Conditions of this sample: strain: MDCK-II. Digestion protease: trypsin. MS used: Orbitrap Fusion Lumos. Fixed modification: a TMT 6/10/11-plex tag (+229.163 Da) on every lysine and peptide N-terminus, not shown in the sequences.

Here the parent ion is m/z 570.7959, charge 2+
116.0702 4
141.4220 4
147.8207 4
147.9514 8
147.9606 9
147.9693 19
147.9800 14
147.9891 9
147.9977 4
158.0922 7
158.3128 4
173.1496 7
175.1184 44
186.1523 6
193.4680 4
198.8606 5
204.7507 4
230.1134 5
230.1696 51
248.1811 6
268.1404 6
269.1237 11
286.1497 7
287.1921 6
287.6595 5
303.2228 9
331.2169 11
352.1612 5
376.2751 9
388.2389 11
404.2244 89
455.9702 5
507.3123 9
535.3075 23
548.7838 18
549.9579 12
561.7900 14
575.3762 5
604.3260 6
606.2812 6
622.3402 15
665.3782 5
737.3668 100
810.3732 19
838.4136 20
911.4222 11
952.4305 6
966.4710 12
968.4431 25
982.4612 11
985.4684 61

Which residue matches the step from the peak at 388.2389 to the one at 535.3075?
The distance between the peaks is 147.0686, which fits the residue mass of phenylalanine (F), 147.0684.

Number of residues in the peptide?
It contains 8 residues.

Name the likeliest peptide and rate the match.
{"TGFSDTQR": 0.99}

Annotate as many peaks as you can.
mz,ion
175.1184,y1
404.2244,y3
606.2812,y5
810.3732,y7
331.2169,b1
388.2389,b2
535.3075,b3
622.3402,b4
737.3668,b5
838.4136,b6
966.4710,b7
158.0922,y1-NH3
286.1497,y2-NH3
604.3260,b4-H2O
303.2228,a1
507.3123,a3
561.7900,p-H2O++
230.1134,internal TQ
230.1696,intact tag

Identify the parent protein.
Angiotensin II receptor associated protein (AGTRAP, A0A8C0Q9G4), residues 272 to 279.

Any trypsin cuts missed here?
None.

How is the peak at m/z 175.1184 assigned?
What appears at m/z 175.1184 is y1, namely the last residue (R), charge 1+.

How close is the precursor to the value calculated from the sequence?
The theoretical m/z is 570.7960, which gives an error of -0.1 ppm.